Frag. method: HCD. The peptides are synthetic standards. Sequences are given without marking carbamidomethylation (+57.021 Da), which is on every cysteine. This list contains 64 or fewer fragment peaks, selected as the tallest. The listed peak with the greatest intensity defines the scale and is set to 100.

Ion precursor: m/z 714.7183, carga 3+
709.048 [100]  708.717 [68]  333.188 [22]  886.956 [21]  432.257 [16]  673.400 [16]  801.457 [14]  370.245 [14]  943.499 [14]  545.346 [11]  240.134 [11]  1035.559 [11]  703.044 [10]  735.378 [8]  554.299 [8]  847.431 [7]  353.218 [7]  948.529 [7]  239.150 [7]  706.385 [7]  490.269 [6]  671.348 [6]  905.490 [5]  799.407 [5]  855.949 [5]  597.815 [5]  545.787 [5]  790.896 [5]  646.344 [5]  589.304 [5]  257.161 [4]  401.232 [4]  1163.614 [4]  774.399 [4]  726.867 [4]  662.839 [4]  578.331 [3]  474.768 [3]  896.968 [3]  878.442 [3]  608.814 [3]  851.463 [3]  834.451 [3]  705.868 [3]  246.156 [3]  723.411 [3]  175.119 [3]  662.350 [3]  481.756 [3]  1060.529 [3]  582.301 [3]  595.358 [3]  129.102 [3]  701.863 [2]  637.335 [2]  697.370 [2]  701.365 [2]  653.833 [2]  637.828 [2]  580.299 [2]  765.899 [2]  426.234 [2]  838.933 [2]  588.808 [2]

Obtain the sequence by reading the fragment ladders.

The precursor m/z of 714.7183 at charge 3+ translates to a neutral mass of 2141.133 Da.

y series, read from the C-terminus, beginning at water plus a proton (19.018):
y1 175.119: +156.101 = R
y2 246.156: +71.037 = A
y3 333.188: +87.032 = S
y4 432.257: +99.069 = V
y5 545.346: +113.089 = L/I
y6 673.400: +128.054 = Q
y7 801.457: +128.057 = Q
y8 948.529: +147.072 = F
y9 1035.559: +87.030 = S
y10 1163.614: +128.055 = Q
The last y ion falls 978.53 short of MH+, which corresponds to a gap that this step does not resolve

Start at 1.007 (a proton) and follow the b series from the N-terminus:
b2 257.161: +256.154 = tentatively K + Q, order unknown
b3 370.245: +113.084 = L/I
b5 595.358: +225.113 = tentatively P + Q, order unknown
b6 723.411: +128.053 = Q

From b 723.411, y 1163.614 and the neutral mass: 256.12 = possibly Q + Q

The steps fix [256.154 Da]L[225.113 Da]Q[256.12 Da]QSFQQLVSAR, where a mass stands for residues that they leave open. Read L as L or I.

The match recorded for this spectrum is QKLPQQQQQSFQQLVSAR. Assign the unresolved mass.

256.154: QK, 256.154 by calculation
225.113: PQ, 225.111 by calculation
256.12: QQ, 256.117 by calculation
Whole peptide: calculated 2141.134 Da, measured 2141.133.

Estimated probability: 99%
Ions assigned:
y1: 175.119
y2: 246.156
y3: 333.188
y4: 432.257
y5: 545.346
y6: 673.400
y7: 801.457
y7^2+: 401.232
y8: 948.529
y8^2+: 474.768
y9: 1035.559
y10: 1163.614
y11^2+: 646.344
y13^2+: 774.399
y15^2+: 886.956
y16^2+: 943.499
b2: 257.161
b3: 370.245
b5: 595.358
b6: 723.411
b8^2+: 490.269
b9^2+: 554.299
b10^2+: 597.815
b11^2+: 671.348
b12^2+: 735.378
b13^2+: 799.407
b14^2+: 855.949
b15^2+: 905.490
y11-H2O^2+: 637.335
y11-NH3^2+: 637.828
y12-H2O^2+: 701.365
y12-NH3^2+: 701.863
y15-NH3^2+: 878.442
b2-H2O: 239.150
b2-NH3: 240.134
b3-NH3: 353.218
b5-NH3: 578.331
b6-NH3: 706.385
b7-NH3: 834.451
b8-NH3^2+: 481.756
b9-NH3^2+: 545.787
b10-H2O^2+: 588.808
b10-NH3^2+: 589.304
b11-H2O^2+: 662.350
b11-NH3^2+: 662.839
b12-NH3^2+: 726.867
b13-NH3^2+: 790.896
b14-NH3^2+: 847.431
b15-NH3^2+: 896.968
prec-H2O^3+: 708.717
prec-NH3^3+: 709.048